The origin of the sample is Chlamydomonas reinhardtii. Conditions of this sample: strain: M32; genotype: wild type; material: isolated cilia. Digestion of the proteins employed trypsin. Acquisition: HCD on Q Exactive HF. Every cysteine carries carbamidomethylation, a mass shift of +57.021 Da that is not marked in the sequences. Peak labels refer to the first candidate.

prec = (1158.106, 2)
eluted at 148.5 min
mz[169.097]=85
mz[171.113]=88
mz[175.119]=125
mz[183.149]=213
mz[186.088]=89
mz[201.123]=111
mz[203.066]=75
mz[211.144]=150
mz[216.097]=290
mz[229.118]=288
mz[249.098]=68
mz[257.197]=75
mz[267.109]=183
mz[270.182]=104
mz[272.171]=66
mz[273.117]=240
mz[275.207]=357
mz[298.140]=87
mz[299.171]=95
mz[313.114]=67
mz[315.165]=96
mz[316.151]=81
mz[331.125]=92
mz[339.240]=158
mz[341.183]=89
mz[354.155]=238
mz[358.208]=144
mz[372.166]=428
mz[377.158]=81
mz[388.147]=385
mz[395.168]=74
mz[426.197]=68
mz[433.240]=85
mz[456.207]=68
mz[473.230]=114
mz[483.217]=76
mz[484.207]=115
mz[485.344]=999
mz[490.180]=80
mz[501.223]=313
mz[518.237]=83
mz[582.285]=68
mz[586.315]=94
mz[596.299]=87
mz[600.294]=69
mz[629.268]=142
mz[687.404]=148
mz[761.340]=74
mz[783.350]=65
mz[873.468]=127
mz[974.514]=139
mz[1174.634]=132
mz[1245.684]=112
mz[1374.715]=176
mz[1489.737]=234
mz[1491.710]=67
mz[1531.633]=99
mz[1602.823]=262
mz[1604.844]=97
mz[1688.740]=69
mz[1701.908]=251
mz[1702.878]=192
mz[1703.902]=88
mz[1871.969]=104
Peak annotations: 171.113 -> internal-GI | 183.149 -> internal-PI-CO | 186.088 -> internal-QG | 201.123 -> a2 | 203.066 -> internal-DS | 211.144 -> internal-PI | 216.097 -> internal-SQ | 229.118 -> b2 | 257.197 -> y2-H2O | 270.182 -> internal-GIV | 273.117 -> internal-SQG | 275.207 -> y2 | 298.140 -> b3-H2O | 299.171 -> internal-QGI | 313.114 -> internal-DSQ-H2O | 316.151 -> b3 | 331.125 -> internal-DSQ | 339.240 -> internal-PIK | 388.147 -> internal-DSQG | 426.197 -> b4-H2O | 483.217 -> b5-H2O | 484.207 -> b5-NH3 | 485.344 -> y4 | 596.299 -> b6-H2O | 687.404 -> y6 | 873.468 -> y8 | 974.514 -> y9 | 1174.634 -> y11 | 1374.715 -> y13 | 1489.737 -> y14 | 1602.823 -> y15 | 1701.908 -> y16
Match: IDSQGIVLDEASLTGESDPIKK [0.70]; else IDSQGLVLDEASLTGESDPIKK [0.30]
I/L variants: identical fragment masses.
Observed mass: 2314.197 Da